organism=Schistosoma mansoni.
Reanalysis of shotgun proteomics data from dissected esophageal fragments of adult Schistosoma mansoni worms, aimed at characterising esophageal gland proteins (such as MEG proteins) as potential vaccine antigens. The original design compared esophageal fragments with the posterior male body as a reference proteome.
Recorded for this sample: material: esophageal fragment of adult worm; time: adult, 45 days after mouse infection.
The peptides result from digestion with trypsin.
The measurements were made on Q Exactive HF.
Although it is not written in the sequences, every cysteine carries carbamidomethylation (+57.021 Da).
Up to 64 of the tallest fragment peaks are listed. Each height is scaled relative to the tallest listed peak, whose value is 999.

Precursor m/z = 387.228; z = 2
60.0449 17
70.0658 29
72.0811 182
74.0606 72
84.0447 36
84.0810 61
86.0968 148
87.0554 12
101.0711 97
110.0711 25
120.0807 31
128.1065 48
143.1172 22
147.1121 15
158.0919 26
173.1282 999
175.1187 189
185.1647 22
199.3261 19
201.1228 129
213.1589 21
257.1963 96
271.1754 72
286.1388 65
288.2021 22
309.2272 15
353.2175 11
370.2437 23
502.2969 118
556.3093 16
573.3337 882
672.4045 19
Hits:
#1 TVADVIR (confidence 99%)
Modified residues: none
Elemental formula: C33H60N10O11
Backbone bonds with an ion: 5 of 6
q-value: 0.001
From protein: T-complex protein 1 subunit gamma (A0A3Q0KEY1)
Observed mass: 772.441 Da
Residues the ladder does not order: D4-V5
What each peak is:
60.0449 17 ?
70.0658 29 ?
72.0811 182 immonium V
74.0606 72 a1
84.0447 36 ?
84.0810 61 ?
86.0968 148 immonium L/I
87.0554 12 ?
101.0711 97 ?
110.0711 25 ?
120.0807 31 ?
128.1065 48 ?
143.1172 22 ?
147.1121 15 ?
158.0919 26 y1-NH3
173.1282 999 a2
175.1187 189 y1
185.1647 22 internal VI-CO
199.3261 19 ?
201.1228 129 b2
213.1589 21 internal VI
257.1963 96 ?
271.1754 72 y2-NH3
286.1388 65 internal VAD
288.2021 22 y2
309.2272 15 ?
353.2175 11 ?
370.2437 23 y3-NH3
502.2969 118 y4
556.3093 16 y5-NH3
573.3337 882 y5
672.4045 19 y6